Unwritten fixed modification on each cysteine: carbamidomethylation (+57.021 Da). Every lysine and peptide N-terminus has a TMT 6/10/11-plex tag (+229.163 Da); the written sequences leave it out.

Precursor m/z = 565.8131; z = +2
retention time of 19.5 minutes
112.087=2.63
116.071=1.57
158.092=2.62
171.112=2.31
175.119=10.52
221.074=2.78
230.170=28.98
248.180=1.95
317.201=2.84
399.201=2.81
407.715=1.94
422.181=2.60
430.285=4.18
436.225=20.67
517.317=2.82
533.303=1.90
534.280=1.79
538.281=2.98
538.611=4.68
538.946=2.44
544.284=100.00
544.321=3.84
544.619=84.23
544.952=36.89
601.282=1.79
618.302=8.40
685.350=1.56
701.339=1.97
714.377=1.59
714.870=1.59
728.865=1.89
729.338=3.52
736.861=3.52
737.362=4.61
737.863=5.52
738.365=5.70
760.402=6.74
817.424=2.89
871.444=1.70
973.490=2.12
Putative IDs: {"MANPAIER": "fairly high"}
Mass error: -0.0 ppm
Share of listed intensity explained: 12%
Bond coverage: 2 of 7
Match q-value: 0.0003
Annotated peaks:
ion	m/z
cleaved tag	230.170
y1	175.119
immonium R-NH3	112.087
y1-NH3	158.092
b5	714.377

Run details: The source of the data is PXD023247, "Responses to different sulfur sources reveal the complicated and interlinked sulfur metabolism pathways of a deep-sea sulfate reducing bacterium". The sample under study is from Oceanidesulfovibrio marinus. The sample: run type: fraction series; strain: CS1; material: cells. Proteins were proteolysed with trypsin. Acquisition details: instrument Q Exactive Plus, fragmentation HCD.